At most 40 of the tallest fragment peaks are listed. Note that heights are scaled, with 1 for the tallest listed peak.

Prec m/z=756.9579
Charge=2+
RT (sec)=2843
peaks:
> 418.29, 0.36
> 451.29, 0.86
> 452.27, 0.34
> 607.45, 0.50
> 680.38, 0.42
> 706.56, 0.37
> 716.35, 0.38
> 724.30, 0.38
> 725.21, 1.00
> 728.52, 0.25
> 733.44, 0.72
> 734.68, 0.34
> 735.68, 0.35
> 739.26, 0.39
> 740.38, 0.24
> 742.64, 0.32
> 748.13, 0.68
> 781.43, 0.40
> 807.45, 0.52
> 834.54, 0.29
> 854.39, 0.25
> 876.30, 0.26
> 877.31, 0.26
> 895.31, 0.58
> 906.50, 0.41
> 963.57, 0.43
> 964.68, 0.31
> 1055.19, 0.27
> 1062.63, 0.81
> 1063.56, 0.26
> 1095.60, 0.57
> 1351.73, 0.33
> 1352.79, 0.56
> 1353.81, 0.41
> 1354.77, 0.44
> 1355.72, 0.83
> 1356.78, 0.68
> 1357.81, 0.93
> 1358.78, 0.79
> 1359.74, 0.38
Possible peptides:
1. (+304.21)-IC(+57.02)QTVGVK(+304.21) | 0.99
Modifications: a TMTpro tag on the N-terminus, carbamidomethylation on C2 and a TMTpro tag on K8
Formula: C54[13C]14H119N13[15N]4O18S
Precursor error: +1.4 ppm
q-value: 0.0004
Neutral mass: 1511.901 Da
Residues the ladder does not order: C2-T4
Interpreted peaks:
451.29,y1
1062.63,b7
748.13,p-H2O++
1095.60,y7
807.45,y5 or b4
607.45,y3
963.57,b6
906.50,b5
706.56,y4
418.29,b1
452.27,y1 13C
964.68,b6 13C
1063.56,b7 13C

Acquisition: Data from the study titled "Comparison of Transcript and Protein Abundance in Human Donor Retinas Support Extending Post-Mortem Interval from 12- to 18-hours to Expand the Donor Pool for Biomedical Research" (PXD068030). Sample: Homo sapiens. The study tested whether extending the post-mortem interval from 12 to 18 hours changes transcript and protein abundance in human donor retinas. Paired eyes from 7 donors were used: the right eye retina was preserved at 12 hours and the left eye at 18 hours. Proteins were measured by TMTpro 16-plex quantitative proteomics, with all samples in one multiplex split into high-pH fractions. Sample details: material: retina (macular punch inferior to fovea); mixed in multiplex: post-mortem interval 12 h and 18 h, 7 donors; fraction: high pH fraction 28% acetonitrile. Protease used: trypsin. Measured on Orbitrap Eclipse (CID). Low-resolution MS/MS; allow 0.5 m/z on fragment masses.